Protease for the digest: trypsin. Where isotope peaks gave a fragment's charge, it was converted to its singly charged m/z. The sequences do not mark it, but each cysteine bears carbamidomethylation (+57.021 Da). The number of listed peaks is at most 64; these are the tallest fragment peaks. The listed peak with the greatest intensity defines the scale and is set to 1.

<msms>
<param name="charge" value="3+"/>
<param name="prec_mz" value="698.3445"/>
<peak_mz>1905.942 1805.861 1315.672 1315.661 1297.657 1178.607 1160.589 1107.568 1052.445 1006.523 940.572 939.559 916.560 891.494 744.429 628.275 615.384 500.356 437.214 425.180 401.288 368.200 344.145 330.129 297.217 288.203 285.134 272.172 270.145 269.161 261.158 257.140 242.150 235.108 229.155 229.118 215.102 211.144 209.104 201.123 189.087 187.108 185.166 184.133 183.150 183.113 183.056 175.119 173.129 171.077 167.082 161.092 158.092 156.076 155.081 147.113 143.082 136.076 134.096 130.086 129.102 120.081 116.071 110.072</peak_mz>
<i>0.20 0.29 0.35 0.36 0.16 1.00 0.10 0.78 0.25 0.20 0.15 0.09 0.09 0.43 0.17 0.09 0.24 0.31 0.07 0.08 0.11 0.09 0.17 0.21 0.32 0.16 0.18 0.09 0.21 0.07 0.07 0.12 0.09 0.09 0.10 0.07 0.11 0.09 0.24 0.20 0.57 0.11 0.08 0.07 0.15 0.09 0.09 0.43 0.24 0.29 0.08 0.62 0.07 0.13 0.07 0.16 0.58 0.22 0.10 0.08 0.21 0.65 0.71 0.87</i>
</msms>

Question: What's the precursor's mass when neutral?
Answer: With 1.00728 as the proton mass, (m/z − 1.00728) × 3 = 2092.012 Da.

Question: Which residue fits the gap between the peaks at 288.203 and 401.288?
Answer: The residue matching the gap of 113.085 is leucine or isoleucine (L/I), residue mass 113.084.

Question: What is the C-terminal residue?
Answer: Arginine [R].

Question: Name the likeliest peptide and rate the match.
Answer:
1. STVDDLFHATDFEDVILR [very strong, 99%]

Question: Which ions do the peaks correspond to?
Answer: 1178.607 -> y10, 110.072 -> imm(H), 1107.568 -> y9, 120.081 -> imm(F), 161.092 -> a2, 189.087 -> b2, 891.494 -> y7, 175.119 -> y1, 1315.661 -> y11, 500.356 -> y4, 171.077 -> b2-H2O, 1805.861 -> y15, 209.104 -> internal HA, 615.384 -> y5, 173.129 -> internal TV-CO, 330.129 -> internal VDD, 270.145 -> b3-H2O, 1006.523 -> y8, 201.123 -> internal TV, 285.134 -> internal FH, 744.429 -> y6, 344.145 -> internal DDL, 288.203 -> y2, 1297.657 -> y11-H2O, 257.140 -> internal FH-CO, 401.288 -> y3, 187.108 -> internal VD-CO, 215.102 -> internal VD, 1160.589 -> y10-H2O, 183.113 -> internal TV-H2O, 425.180 -> internal HATD, 158.092 -> y1-NH3, 261.158 -> internal LF, 229.118 -> internal DL

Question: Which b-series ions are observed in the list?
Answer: b2.

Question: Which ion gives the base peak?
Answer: At m/z 1178.607 the ion is y10, which denotes the last 10 residues (ATDFEDVILR), charge 1+.